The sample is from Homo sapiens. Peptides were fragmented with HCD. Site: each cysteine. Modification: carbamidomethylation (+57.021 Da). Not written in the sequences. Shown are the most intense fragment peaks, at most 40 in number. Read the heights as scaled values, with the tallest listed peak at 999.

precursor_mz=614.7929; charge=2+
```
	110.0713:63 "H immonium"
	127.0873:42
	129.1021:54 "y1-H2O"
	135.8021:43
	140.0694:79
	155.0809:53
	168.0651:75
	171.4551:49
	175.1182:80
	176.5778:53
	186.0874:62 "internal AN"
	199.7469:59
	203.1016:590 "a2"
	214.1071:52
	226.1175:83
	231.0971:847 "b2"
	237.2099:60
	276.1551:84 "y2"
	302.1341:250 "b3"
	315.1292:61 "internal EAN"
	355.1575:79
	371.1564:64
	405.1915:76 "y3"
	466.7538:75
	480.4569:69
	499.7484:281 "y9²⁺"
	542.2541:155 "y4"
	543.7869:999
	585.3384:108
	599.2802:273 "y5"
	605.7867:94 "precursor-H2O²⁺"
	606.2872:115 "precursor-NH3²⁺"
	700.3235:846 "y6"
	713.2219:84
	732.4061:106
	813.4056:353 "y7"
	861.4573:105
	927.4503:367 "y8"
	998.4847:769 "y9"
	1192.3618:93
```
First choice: TEANLTGHEEK [very high]
Molecular formula: C50H81N15O21; Calculated mass: 1227.5731 Da; Precursor error: -1.5 ppm; Cleavages seen: 8 of 10